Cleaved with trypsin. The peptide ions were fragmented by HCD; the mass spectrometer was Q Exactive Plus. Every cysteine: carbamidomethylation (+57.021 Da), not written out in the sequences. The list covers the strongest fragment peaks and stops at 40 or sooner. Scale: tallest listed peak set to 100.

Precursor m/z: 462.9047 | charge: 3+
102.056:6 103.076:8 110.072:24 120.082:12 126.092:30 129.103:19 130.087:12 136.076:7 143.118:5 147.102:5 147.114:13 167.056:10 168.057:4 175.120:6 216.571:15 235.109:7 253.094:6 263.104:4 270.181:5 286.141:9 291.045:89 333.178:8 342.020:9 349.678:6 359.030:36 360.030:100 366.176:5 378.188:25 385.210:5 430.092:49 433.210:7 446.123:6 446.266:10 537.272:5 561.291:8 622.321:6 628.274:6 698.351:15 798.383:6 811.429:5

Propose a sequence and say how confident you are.
VK[Malonyl]DFIHDIGEK
Assignment confidence: 0.99

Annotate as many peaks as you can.
E immonium = 102.06; H immonium = 110.07; F immonium = 120.08; y1-H2O+ = 129.10; y1-NH3+ = 130.09; y1+ = 147.11; y3+ = 333.18; y6++ = 349.68; y4+ = 446.27; y9++ = 537.27; y5+ = 561.29; y6+ = 698.35; y7+ = 811.43

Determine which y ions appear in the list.
y1, y3, y4, y5, y6, y7 and y9.

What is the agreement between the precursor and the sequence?
Theoretical m/z 462.9015; mass error +6.9 ppm.

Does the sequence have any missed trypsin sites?
Missed sites: 0.